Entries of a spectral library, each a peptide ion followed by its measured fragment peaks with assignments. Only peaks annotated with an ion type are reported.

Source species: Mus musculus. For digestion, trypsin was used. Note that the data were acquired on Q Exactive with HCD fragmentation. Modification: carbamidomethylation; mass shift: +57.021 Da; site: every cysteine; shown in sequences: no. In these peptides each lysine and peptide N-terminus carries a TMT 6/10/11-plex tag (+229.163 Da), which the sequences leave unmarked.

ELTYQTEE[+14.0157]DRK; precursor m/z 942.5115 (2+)
[1526.798, 0.085] (y10 13C)
[1525.798, 0.079] (y10)
[1412.725, 0.097] (y9)
[1395.704, 0.053] (y9-NH3)
[1352.655, 0.108] (b9)
[1311.670, 0.095] (y8)
[1237.618, 0.024] (b8)
[1130.611, 0.025] (y7-H2O)
[1095.559, 0.058] (b7 13C)
[1094.559, 0.055] (b7)
[1020.552, 0.084] (y6)
[965.516, 0.062] (b6)
[934.000, 0.249] (precursor-NH3++)
[933.501, 0.066] (precursor-H2O++)
[919.507, 0.081] (y5)
[864.462, 0.152] (b5)
[836.473, 0.052] (a5)
[790.463, 0.089] (y4)
[763.406, 0.074] (y10++)
[736.408, 0.113] (b4)
[718.396, 0.033] (b4-H2O)
[708.415, 0.080] (a4)
[630.377, 0.051] (y3-NH3)
[573.345, 0.270] (b3)
[555.335, 0.083] (b3-H2O)
[545.351, 0.031] (a3)
[532.378, 0.669] (y2)
[515.351, 0.188] (y2-NH3)
[472.297, 0.440] (b2)
[444.302, 0.113] (a2)
[376.276, 0.435] (y1)
[359.213, 0.916] (b1)
[331.218, 0.461] (a1)
[230.171, 1.000] (whole tag)
[112.087, 0.025] (imm. R-NH3)
Estimated confidence: fairly confident